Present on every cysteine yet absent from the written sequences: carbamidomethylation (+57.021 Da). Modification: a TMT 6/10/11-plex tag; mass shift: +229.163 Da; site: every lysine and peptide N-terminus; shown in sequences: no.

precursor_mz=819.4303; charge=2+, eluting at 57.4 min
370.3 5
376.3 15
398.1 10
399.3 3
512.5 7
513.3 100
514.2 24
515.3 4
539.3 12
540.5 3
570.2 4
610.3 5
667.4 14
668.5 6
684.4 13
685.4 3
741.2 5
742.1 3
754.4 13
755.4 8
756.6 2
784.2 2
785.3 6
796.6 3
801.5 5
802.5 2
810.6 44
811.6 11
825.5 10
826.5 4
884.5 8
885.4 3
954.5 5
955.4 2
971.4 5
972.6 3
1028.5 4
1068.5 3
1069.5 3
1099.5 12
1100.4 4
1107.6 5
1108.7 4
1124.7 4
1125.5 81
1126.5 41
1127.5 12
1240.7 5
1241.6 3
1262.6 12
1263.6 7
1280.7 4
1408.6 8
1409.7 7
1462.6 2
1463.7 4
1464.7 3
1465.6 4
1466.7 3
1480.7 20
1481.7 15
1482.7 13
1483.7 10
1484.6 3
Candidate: PADGNEASGAYK, probability 99%
Intensity explained: 74%; Source protein: Transketolase (Synpcc7942_0538, Q31QU9); Protein positions: 499-510; Organism: Synechococcus elongatus
Annotated peaks: 370.3 a2; 376.3 y1; 398.1 b2; 399.3 b2 isotope; 513.3 b3; 514.2 b3 isotope; 539.3 y2; 540.5 y2 isotope; 570.2 b4; 610.3 y3; 667.4 y4; 668.5 y4 isotope; 684.4 b5; 685.4 b5 isotope; 754.4 y5; 755.4 y5 isotope; 810.6 precursor-H2O²⁺; 825.5 y6; 826.5 y6 isotope; 884.5 b7; 885.4 b7 isotope; 971.4 b8; 972.6 b8 isotope; 1028.5 b9; 1068.5 y8; 1099.5 b10; 1100.4 b10 isotope; 1107.6 y9-H2O; 1108.7 y9-H2O isotope; 1125.5 y9; 1126.5 y9 isotope; 1240.7 y10; 1241.6 y10 isotope; 1262.6 b11; 1263.6 b11 isotope

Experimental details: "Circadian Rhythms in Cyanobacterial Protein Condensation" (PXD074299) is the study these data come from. Source species: Synechococcus elongatus PCC 7942 = FACHB-805. Sample conditions: strain: PCC 7942; time: dawn; extract: insoluble pellet fraction. Proteolytic enzyme: trypsin. Fragment spectra were generated by CID and measured on Orbitrap Fusion Lumos. Expect fragment mass errors of up to 0.5 m/z.